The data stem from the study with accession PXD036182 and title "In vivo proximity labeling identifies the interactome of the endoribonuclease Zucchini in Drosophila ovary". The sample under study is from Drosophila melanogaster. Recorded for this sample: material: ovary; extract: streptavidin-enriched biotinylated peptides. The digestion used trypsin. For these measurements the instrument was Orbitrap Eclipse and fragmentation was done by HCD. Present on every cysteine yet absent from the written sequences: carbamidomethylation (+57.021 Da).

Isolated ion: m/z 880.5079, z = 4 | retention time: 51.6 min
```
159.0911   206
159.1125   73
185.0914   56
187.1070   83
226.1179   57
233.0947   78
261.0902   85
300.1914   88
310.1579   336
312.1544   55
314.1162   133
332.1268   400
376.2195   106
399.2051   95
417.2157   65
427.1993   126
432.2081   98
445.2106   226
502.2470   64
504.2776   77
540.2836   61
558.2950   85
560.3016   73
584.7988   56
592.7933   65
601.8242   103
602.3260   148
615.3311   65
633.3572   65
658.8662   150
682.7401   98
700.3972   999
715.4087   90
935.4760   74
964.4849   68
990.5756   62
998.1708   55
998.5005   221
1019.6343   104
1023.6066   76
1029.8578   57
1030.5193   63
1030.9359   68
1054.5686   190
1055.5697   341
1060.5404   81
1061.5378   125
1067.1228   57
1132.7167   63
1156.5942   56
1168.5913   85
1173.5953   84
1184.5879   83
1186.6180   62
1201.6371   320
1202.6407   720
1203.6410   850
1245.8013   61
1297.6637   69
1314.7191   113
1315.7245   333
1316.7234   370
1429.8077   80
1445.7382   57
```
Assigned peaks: 633.3572 [y5] | 187.1070 [b2] | 300.1914 [b3] | 1314.7191 [b25-NH3(2+)] | 159.1125 [a2]
Possible sequences:
* SVIMTAKAVGVELNKKLLNLQAGEHLKPEFLK	0.60